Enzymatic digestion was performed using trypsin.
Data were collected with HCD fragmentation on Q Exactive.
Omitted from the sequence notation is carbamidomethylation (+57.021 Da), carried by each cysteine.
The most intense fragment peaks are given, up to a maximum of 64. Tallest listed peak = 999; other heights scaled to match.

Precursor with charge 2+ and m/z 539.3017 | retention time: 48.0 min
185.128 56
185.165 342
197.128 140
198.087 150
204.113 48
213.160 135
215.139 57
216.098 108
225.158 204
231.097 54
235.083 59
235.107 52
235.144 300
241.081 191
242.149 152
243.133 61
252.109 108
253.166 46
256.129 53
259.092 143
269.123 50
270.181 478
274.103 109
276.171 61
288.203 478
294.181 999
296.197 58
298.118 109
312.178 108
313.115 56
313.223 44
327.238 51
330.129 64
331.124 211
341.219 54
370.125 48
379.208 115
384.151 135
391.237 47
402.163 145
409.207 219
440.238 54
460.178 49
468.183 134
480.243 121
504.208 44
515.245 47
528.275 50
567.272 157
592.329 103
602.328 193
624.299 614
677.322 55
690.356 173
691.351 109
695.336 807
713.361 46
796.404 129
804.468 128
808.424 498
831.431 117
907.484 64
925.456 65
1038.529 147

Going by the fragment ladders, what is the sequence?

A neutral mass of 1076.589 Da follows from the precursor at m/z 539.3017 with charge 2+.

y series, C-terminal residue first, counted from water plus a proton (19.018):
y2 294.181: +275.163 = tentatively F + K, order unknown
y3 409.207: +115.026 = D
y4 480.243: +71.036 = A
y5 567.272: +87.029 = S
y6 624.299: +57.027 = G
y7 695.336: +71.037 = A
y8 808.424: +113.088 = L/I
y9 907.484: +99.060 = V
Intact peptide (MH+) less the final y ion: 170.11 = tentatively A + V, or G + L/I, order unknown

Putting the steps together: [170.11]VLAGSAD[275.163]. This is not a full sequence. Mass does not tell L from I, so L stands for either.

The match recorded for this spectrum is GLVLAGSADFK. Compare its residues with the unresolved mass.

170.11 = GL (calculated 170.106)
275.163 = FK (calculated 275.163)
The peptide's calculated mass is 1076.587 Da.

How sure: very strong, 99%
Explained peaks: 185.13 is int(LA), 185.17 is int(LV-CO), 198.09 is int(AGS-H2O), 213.16 is int(LV), 216.10 is int(AGS), 242.15 is int(LAG), 270.18 is b3, 274.10 is int(SAD), 276.17 is y2-H2O, 294.18 is y2, 331.12 is int(GSAD), 341.22 is int(VLAG), 409.21 is y3, 480.24 is y4, 567.27 is y5, 624.30 is y6, 677.32 is y7-H2O, 695.34 is y7, 808.42 is y8, 907.48 is y9